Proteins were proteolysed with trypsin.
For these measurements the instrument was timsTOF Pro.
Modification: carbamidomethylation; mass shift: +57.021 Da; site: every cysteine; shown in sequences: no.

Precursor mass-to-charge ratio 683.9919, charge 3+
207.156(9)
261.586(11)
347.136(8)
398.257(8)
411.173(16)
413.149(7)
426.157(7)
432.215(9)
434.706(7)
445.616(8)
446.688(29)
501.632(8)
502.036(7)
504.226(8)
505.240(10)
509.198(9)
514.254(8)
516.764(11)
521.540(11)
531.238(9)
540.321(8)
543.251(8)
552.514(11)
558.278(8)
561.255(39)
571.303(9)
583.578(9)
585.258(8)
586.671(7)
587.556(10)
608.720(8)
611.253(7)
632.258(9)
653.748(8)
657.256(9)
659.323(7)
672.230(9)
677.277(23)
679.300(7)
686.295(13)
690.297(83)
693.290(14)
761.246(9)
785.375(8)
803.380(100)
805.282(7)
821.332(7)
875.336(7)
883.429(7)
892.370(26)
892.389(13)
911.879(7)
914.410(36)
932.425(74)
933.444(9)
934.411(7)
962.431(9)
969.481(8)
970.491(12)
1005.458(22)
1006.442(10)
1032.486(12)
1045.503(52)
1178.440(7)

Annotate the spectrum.
432.215: y3 | 514.254: y8-H2O(2+) | 543.251: y4-H2O | 561.255: y4 | 690.297: y5 | 785.375: y6-H2O | 803.380: y6 | 821.332: b8 | 875.336: b9-NH3 | 892.370: b9 | 914.410: y7-H2O | 932.425: y7 | 1005.458: b10 | 1045.503: y8

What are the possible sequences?
SQTMSSAQALLELEEQER, almost certain, 99%

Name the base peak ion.
The peak at m/z 803.380 belongs to y6, i.e. the last 6 residues (LEEQER), charge 1+.